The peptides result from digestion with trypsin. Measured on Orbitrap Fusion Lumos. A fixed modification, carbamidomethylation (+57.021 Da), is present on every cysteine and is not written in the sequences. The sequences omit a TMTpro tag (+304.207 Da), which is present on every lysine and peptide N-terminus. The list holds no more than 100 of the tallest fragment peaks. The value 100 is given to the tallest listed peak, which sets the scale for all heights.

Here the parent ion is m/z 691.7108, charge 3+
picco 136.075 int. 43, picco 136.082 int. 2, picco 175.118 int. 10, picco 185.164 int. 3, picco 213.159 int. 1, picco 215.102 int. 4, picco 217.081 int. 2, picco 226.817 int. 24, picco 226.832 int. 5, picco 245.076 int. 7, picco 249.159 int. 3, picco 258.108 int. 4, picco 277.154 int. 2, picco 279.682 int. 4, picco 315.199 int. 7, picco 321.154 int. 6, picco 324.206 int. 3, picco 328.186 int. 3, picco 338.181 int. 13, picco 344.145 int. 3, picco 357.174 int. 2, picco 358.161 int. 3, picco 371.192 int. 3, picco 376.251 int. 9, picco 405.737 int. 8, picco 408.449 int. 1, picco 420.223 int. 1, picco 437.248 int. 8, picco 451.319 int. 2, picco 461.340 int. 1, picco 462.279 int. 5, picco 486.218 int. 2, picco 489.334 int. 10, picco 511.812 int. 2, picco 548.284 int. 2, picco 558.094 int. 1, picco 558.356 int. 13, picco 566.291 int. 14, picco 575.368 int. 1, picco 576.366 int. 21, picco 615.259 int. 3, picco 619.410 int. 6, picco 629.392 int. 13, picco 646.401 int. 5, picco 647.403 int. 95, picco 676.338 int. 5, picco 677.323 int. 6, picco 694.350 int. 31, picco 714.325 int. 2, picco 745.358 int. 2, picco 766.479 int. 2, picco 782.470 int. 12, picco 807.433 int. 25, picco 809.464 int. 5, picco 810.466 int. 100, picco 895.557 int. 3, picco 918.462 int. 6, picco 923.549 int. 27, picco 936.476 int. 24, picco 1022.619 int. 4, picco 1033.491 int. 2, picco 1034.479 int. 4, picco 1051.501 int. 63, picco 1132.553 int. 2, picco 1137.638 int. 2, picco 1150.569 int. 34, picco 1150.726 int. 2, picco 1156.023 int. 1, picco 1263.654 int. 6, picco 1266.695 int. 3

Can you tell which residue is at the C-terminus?
Arginine, symbol R.

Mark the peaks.
175.118: y1 +R, 338.181: y2 +Y, 437.248: y3 +V, 566.291: y4 +E, 694.350: y5 +Q, 807.433: y6 +I, 936.476: y7 +E, 1051.501: y8 +D, 1150.569: y9 +V, 1263.654: y10 +L, 376.251: b1 +A, 489.334: b2 +L, 576.366: b3 +S, 647.403: b4 +A, 810.466: b5 +Y, 923.549: b6 +L, 1022.619: b7 +V, 1137.638: b8 +D, 1266.695: b9 +E, 321.154: y2-NH3, 420.223: y3-NH3, 548.284: y4-H2O, 676.338: y5-H2O, 677.323: y5-NH3, 918.462: y7-H2O, 1033.491: y8-H2O, 1034.479: y8-NH3, 1132.553: y9-H2O, 558.356: b3-H2O, 629.392: b4-H2O, 461.340: a2, 619.410: a4, 782.470: a5, 895.557: a6, 185.164: LV-CO internal, 213.159: LV internal, 215.102: VD internal, 217.081: DE-CO internal, 245.076: DE internal, 249.159: YL-CO internal, 258.108: QE internal, 277.154: YL internal, 328.186: LVD internal, 344.145: VDE internal, 357.174: QEV internal, 358.161: DEI internal, 371.192: EIQ internal, 486.218: DEIQ internal, 136.075: Imm-Y

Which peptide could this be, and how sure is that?
ALSAYLVDEIQEVYR [very high, 99%]